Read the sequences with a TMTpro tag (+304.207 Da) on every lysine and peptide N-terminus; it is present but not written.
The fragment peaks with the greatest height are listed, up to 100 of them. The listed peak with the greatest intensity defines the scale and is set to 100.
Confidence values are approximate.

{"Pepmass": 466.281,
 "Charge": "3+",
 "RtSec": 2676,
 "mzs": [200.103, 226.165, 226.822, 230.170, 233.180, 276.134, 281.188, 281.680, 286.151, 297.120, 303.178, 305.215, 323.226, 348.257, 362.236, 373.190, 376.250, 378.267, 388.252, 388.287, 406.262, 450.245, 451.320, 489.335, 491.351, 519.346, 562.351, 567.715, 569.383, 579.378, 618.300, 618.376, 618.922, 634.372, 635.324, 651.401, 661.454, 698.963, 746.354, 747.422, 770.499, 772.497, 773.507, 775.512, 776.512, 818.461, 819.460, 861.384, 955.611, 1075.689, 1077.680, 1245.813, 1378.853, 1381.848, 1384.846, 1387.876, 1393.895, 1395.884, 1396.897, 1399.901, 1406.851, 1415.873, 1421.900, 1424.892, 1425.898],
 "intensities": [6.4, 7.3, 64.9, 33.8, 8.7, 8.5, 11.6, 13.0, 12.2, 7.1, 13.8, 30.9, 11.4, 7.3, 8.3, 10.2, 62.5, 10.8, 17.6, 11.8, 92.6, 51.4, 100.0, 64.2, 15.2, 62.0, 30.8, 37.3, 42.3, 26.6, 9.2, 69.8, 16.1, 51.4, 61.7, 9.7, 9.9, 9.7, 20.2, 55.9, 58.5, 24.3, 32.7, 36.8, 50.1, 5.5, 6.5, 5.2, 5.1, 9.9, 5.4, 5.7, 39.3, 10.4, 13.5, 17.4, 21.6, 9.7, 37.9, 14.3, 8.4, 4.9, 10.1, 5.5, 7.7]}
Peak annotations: {"226.165": "y1++", "281.680": "y2-NH3++", "305.215": "cleaved tag", "348.257": "a1+", "376.250": "b1+", "451.320": "y1+", "489.335": "b2+", "562.351": "y2-NH3+", "579.378": "y2+", "618.376": "b3+", "747.422": "b4+", "818.461": "b5+"}
Leading candidate: AIEEAQK
Confidence in the match: high, 95%
Formula: C49[13C]14H107N11[15N]4O19; Theoretical neutral mass: 1395.8219 Da; Protein: Putative xanthine dehydrogenase accessory factor (XdhC, Q6MJY1); Species: Bdellovibrio bacteriovorus; Observed mass: 1395.821 Da

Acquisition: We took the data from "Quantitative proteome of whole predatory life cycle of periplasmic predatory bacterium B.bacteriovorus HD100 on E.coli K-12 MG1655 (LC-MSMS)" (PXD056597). In terms of species, the sample is from Bdellovibrio bacteriovorus HD100. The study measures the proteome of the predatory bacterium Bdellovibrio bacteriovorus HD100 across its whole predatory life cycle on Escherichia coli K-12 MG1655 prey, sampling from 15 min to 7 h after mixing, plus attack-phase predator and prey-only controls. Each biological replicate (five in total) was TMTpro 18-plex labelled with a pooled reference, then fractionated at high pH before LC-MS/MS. Sample conditions: strain: HD100 and K-12 MG1655; material: cell pellet; genotype: wild type; medium: Ca/HEPES buffer. Protease for the digest: trypsin. Source instrument: Orbitrap Fusion Lumos.